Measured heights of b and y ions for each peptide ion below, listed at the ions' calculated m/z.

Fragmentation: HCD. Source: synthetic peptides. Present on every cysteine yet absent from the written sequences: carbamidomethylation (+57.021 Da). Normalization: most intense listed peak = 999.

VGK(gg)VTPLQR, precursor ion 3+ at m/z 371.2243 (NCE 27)
175.119	200	y1
257.161	320	y4++
303.178	220	y2
307.685	30	y5++
399.235	130	b3
416.262	260	y3
498.303	80	b4
513.314	999	y4
599.351	40	b5
614.362	130	y5
713.430	60	y6

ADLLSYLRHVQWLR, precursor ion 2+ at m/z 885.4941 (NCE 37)
175.119	529	y1
187.071	90	b2
288.203	70	y2
300.155	390	b3
413.239	60	b4
474.282	90	y3
497.788	30	y7++
500.271	50	b5
535.293	40	b9++
554.330	30	y8++
584.827	40	b10++
602.341	140	y4
635.862	60	y9++
648.857	190	b11++
679.378	80	y10++
701.409	130	y5
735.920	30	y11++
741.896	40	b12++
792.462	999	y12++
798.438	40	b13++
838.468	350	y6
849.976	20	y13++
932.520	110	b8
1069.579	70	b9
1168.647	50	b10
1270.717	20	y9
1296.706	100	b11
1482.785	40	b12
1595.869	30	b13

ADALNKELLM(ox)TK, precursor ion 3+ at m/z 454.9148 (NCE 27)
147.113	20	y1
187.071	360	b2
248.160	90	y2
254.644	20	y4++
258.108	100	b3
395.196	120	y3
439.754	70	y7++
496.776	320	y8++
508.280	250	y4
553.318	270	y9++
588.836	999	y10++
621.364	170	y5
646.350	659	y11++
742.373	90	b7
750.407	220	y6
855.457	20	b8
878.502	80	y7
992.544	80	y8

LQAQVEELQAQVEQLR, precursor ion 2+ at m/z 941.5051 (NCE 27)
175.119	140	y1
242.150	519	b2
288.203	110	y2
313.187	240	b3
416.262	200	y3
441.246	270	b4
540.314	230	b5
545.304	370	y4
644.373	280	y5
669.357	100	b6
721.386	10	y12++
772.431	320	y6
785.415	30	y13++
798.399	180	b7
820.934	80	y14++
843.468	729	y7
884.963	20	y15++
911.483	160	b8
971.527	779	y8
1039.542	110	b9
1084.611	480	y9
1110.579	90	b10
1213.654	470	y10
1238.638	60	b11
1337.706	40	b12
1342.696	999	y11
1441.765	480	y12
1569.823	150	y13
1640.860	310	y14
1707.891	20	b15

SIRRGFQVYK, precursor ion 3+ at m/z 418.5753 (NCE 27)
147.113	190	y1
257.166	20	b4++
310.176	90	y2
359.211	20	b6++
409.245	80	y3
423.241	539	b7++
472.775	779	b8++
537.303	10	y4
554.307	999	b9++
944.542	10	b8

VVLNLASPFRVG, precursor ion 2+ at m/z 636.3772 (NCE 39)
175.108	10	y2
199.144	999	b2
312.228	120	b3
331.209	80	y3
426.271	100	b4
478.277	40	y4
539.355	40	b5
575.330	519	y5
662.362	689	y6
733.399	979	y7
846.483	370	y8
960.526	490	y9
1073.610	400	y10
1172.679	30	y11

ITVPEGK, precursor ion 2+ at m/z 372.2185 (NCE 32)
147.113	30	y1
204.134	340	y2
215.139	100	b2
215.618	20	y4++
333.177	80	y3
430.230	999	y4
529.298	210	y5
630.346	130	y6

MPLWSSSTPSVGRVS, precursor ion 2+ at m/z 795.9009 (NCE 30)
229.101	170	b2
342.185	879	b3
351.201	10	y7++
361.219	10	y3
418.241	160	y4
517.309	30	y5
528.264	220	b4
604.341	30	y6
615.296	90	b5
625.312	30	y12++
693.845	40	b13++
701.394	659	y7
730.381	290	y14++
743.380	40	b14++
789.360	10	b7
802.442	190	y8
889.474	260	y9
976.506	430	y10
1063.538	999	y11
1249.617	609	y12
1362.701	210	y13
1459.754	40	y14

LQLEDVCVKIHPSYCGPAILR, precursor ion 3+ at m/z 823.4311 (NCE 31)
175.119	190	y1
242.150	809	b2
288.203	40	y2
355.234	80	b3
401.287	20	y3
484.277	20	b4
567.292	170	y10++
569.377	70	y5
626.398	120	y6
635.822	60	y11++
756.411	120	y13++
786.429	150	y7
805.945	80	y14++
885.961	190	y15++
935.495	170	y16++
949.492	100	y8
993.008	190	y17++
1036.524	140	y9
1057.530	220	y18++
1114.072	390	y19++
1133.577	999	y10
1147.587	20	b20++
1178.101	30	y20++
1198.650	20	b10
1270.636	480	y11
1335.709	30	b11
1383.720	160	y12
1511.815	80	y13
1610.884	20	y14

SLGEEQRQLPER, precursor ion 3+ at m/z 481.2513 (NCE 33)
175.119	60	y1
201.123	50	b2
401.214	50	y3
463.762	70	y7++
514.298	10	y4
528.283	60	y8++
592.805	40	y9++
621.315	999	y10++
642.357	20	y5
677.857	30	y11++